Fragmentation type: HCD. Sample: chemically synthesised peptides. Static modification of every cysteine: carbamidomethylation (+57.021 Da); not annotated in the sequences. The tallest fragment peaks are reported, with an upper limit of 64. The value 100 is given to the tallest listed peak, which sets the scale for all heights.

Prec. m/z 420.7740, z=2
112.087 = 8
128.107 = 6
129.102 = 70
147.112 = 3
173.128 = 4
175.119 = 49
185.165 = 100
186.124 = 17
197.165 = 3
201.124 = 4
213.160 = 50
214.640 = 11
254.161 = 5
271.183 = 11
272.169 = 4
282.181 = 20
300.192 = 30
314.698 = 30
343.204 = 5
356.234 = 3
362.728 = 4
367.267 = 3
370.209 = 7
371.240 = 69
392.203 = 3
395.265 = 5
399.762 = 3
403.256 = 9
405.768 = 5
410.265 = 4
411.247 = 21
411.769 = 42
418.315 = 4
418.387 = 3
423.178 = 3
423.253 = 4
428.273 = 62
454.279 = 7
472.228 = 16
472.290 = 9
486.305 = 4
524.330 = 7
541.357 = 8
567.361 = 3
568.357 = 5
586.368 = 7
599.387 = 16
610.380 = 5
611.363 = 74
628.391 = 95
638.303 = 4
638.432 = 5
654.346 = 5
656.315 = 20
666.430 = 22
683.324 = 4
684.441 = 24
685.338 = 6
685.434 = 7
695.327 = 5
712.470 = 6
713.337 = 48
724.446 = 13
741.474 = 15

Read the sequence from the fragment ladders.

Precursor record: m/z 420.7740 | charge 2+ | neutral mass 839.533 Da.

The y series goes from the C-terminus, and its starting value is water plus a proton (19.018):
y1 175.119: +156.101 = R
y3 428.273: +253.154 = a gap, perhaps P + R
y4 541.357: +113.084 = L/I
y5 628.391: +87.034 = S
y6 741.474: +113.083 = L/I
Final y -> MH+: 99.07 = V

The b series is read from the N-terminus and starts from a proton (1.007):
b2 213.160: +212.153 = a gap, perhaps L/I + V
b3 300.192: +87.032 = S
b 666.430: +366.238 = an unread stretch
From the final b ion to the whole peptide (MH+ minus water): 156.10 = R

Reading, N- to C-terminus: VLSL(253.154 Da)R (unresolved stretches are given as masses). L = Leu or Ile.

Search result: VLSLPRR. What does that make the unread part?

PR accounts for the 253.154 gap (calc. 253.154).
Its calculated mass is 839.534 Da, and the precursor gives 839.533.

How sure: very high
Labelled peaks:
| m/z | ion |
|---|---|
| 175.12 | y1 |
| 428.27 | y3 |
| 541.36 | y4 |
| 271.18 | y4²⁺ |
| 628.39 | y5 |
| 314.70 | y5²⁺ |
| 741.47 | y6 |
| 371.24 | y6²⁺ |
| 213.16 | b2 |
| 300.19 | b3 |
| 666.43 | b6 |
| 410.27 | y3-H2O |
| 411.25 | y3-NH3 |
| 524.33 | y4-NH3 |
| 610.38 | y5-H2O |
| 611.36 | y5-NH3 |
| 724.45 | y6-NH3 |
| 362.73 | y6-NH3²⁺ |
| 282.18 | b3-H2O |
| 395.27 | b4-H2O |
| 185.17 | a2 |
| 638.43 | a6 |
| 411.77 | prec-H2O²⁺ |
| 173.13 | int. LS-CO |
| 201.12 | int. LS |
| 254.16 | int. PR |
| 454.28 | int. SLPR |
| 112.09 | imm(R-NH3) |